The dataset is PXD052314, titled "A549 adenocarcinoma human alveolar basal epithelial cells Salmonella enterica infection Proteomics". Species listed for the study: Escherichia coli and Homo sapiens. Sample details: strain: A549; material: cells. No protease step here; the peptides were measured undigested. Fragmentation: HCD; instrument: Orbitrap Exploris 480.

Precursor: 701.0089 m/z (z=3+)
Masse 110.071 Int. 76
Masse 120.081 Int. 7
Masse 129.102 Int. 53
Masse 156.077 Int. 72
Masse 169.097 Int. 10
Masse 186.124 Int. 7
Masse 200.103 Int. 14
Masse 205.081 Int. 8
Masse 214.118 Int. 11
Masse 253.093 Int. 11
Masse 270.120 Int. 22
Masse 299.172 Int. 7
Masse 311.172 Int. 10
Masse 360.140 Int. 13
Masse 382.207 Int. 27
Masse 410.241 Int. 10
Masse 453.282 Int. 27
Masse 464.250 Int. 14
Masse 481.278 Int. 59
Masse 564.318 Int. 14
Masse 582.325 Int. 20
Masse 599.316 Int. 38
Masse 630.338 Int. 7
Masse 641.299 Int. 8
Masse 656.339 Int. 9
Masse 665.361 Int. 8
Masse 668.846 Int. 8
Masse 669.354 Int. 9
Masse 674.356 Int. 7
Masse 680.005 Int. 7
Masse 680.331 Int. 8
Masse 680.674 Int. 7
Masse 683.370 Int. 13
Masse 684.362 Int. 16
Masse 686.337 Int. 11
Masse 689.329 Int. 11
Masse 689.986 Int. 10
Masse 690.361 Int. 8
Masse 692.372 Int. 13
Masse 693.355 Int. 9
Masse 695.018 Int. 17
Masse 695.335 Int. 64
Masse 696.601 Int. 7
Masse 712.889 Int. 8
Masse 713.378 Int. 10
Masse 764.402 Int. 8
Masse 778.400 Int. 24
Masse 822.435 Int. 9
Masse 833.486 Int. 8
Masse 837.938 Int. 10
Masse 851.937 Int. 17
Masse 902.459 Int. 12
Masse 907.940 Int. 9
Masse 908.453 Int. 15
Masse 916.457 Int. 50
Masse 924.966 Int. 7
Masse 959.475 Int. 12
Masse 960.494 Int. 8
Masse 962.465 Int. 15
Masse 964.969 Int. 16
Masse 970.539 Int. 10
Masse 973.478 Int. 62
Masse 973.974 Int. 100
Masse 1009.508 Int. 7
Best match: NRQKYRHVDNIMFENH
Assignment confidence: high, 99%
Monoisotopic mass: 2100.0072 Da | Share of listed intensity explained: 48% | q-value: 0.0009 | Protein's organism: Homo sapiens | Measured neutral mass: 2100.005 Da | Stretches of unproven order: N1-D9, I11-M12
Matched peaks: imm H 110.071 | imm F 120.081 | y1 156.077 | y2-NH3 253.093 | y2 270.120 | b9^2 599.316 | b10^2 656.339 | precursor-NH3^3 695.335 | b12^2 778.400 | b13^2 851.937 | b14-NH3^2 907.940 | b14^2 916.457 | b15-NH3^2 964.969 | b15^2 973.478 | b15^2 M+1 973.974